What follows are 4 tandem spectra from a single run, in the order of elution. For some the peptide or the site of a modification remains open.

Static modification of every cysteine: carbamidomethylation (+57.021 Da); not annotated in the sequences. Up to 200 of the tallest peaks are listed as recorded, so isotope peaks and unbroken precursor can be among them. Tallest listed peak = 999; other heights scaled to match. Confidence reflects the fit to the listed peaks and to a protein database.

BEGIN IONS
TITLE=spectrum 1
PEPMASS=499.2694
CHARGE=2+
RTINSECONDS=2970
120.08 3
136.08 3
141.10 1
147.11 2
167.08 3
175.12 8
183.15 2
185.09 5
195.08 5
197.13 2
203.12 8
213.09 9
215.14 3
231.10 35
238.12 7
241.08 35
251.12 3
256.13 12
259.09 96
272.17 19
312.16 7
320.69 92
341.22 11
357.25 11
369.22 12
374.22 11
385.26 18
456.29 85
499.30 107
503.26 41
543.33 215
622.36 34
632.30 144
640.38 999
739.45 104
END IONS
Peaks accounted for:
int. PS-H2O 167.08
y1 175.12
int. PS 185.09
int. VP 197.13
a2 231.10
int. PSA-H2O 238.12
b2-H2O 241.08
int. PSA 256.13
b2 259.09
y2 272.17
y6 2+ 320.69
int. PSAL 369.22
y3 385.26
y4 456.29
y5 543.33
y6-H2O 622.36
y6 640.38
y7 739.45
Match: EEVPSALPR
Est. probability: 99%
PTMs: none; Elemental formula: C43H72N12O15; Calculated monoisotopic mass: 996.5240 Da; Protein: Prolargin (PRELP, P51888); Location: 163-171

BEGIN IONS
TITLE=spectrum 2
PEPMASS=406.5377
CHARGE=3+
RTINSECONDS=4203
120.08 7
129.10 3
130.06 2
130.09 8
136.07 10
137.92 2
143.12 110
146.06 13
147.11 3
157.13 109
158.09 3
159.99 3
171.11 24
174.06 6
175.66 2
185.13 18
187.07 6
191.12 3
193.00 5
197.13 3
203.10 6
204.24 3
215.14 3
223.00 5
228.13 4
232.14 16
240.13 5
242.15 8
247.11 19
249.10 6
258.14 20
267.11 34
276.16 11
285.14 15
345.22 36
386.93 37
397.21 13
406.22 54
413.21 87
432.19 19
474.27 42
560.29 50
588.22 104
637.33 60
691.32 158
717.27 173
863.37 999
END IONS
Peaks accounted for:
imm(F) 120.08
y1-H2O 129.10
y1-NH3 130.09
int. IG-CO 143.12
y1 147.11
a2 157.13
int. IG 171.11
b2 185.13
int. GIG 228.13
b3 242.15
int. HE-H2O 249.10
y2-H2O 258.14
int. HE 267.11
y2 276.16
int. FH 285.14
y3 413.21
y7 2+ 432.19
y5 691.32
y7 863.37
Match: AIGIGDMFHEK
Est. probability: 99%
PTMs: none; Elemental formula: C54H84N14O16S; Calculated monoisotopic mass: 1216.5910 Da; Protein: Collagen alpha-2(VI) chain (COL6A2, P12110); Location: 756-766

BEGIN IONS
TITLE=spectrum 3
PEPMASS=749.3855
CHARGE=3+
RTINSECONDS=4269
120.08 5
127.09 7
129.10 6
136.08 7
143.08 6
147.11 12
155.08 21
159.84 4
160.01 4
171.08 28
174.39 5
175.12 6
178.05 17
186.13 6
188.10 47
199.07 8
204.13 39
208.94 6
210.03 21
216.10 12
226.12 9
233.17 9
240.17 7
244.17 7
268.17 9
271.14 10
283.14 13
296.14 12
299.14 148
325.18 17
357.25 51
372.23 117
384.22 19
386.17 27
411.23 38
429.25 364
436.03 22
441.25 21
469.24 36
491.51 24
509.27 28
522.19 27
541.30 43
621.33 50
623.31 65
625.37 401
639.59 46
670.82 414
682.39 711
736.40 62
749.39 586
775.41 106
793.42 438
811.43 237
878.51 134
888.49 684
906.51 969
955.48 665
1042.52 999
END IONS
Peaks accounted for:
a2 127.09
y1-H2O 129.10
int. GP(ox)-CO 143.08
y1 147.11
b2 155.08
int. GP(ox) 171.08
y2-H2O 186.13
int. QS-CO 188.10
y2 204.13
int. QS 216.10
int. GPA 226.12
a3 240.17
b3 268.17
int. GPAG 283.14
int. P(ox)GQ 299.14
b4 325.18
y4 372.23
int. P(ox)GQS 386.17
y5 429.25
y11-H2O 2+ 469.24
b6 509.27
b8 623.31
y7 625.37
y15 2+ 670.82
y8 682.39
b9 736.40
b10-H2O 775.41
b10 793.42
y9 811.43
a11 878.51
b11-H2O 888.49
b11 906.51
y11 955.48
y12 1042.52
Match: GPLGP(ox)AGGIGLP(ox)GQSGSEGPVGPAGK
Est. probability: 60%
Next best: GP(ox)LGPAGGIGLP(ox)GQSGSEGPVGPAGK - 10%

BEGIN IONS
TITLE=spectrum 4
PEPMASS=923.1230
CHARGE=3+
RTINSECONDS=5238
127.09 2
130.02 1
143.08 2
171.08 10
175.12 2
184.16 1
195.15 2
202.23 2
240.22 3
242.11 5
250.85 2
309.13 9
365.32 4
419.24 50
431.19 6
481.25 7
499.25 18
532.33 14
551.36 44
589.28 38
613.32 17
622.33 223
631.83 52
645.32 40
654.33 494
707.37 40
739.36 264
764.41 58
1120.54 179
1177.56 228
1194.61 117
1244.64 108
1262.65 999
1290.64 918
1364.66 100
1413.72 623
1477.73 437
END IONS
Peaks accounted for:
a2 127.09
int. P(ox)G-CO 143.08
int. P(ox)G 171.08
y1 175.12
int. P(ox)GA 242.11
y3 419.24
b5 481.25
y4 532.33
b13 2+ 589.28
y11-CH4SO 2+ 622.33
y11-H2O 2+ 645.32
y11 2+ 654.33
y13-CH4SO 2+ 707.37
y13 2+ 739.36
b8 764.41
b12 1120.54
b13 1177.56
y10 1194.61
a14 1262.65
b14 1290.64
y12 1364.66
y13-CH4SO 1413.72
y13 1477.73
Match: GPP(ox)GRP(ox)GLP(ox)GADGLP(ox)GP(ox)P(ox)GTM(ox)LMLPFR
Est. probability: 15%
Next best: GPP(ox)GRP(ox)GLP(ox)GADGLP(ox)GP(ox)P(ox)GTMLM(ox)LPFR - 15%

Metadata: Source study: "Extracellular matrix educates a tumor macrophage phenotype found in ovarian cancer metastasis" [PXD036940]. This one is from Homo sapiens. Decellularized tissue sections; ECM enriched, solubilized in 8 M urea, reduced, alkylated, Lys-C and trypsin digested; label-free nanoUPLC-MS/MS (Orbitrap), Mascot search. Recorded for this sample: clinical group: ovarian cancer metastasis; extract: ECM enrichment, urea solubilization, trypsin digest. Proteins were proteolysed with trypsin. The instrument used was Q Exactive.